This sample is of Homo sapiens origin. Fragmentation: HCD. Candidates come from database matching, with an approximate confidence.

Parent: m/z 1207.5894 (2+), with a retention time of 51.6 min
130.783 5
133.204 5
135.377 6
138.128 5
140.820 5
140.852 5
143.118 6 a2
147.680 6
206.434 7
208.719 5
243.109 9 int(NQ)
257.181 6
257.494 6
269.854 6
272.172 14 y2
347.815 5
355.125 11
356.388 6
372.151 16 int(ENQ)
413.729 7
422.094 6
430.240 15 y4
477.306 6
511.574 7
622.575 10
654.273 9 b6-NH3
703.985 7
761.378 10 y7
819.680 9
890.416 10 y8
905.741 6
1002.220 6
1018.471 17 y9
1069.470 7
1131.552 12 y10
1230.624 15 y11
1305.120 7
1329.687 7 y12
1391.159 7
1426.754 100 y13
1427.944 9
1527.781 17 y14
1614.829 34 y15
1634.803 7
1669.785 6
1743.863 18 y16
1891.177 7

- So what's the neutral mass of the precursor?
  A neutral mass of 2413.164 Da follows from (m/z − 1.00728) × 2.

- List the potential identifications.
  AVEENQESTPVVIQQ(+0.98)ETTGTPR (95%)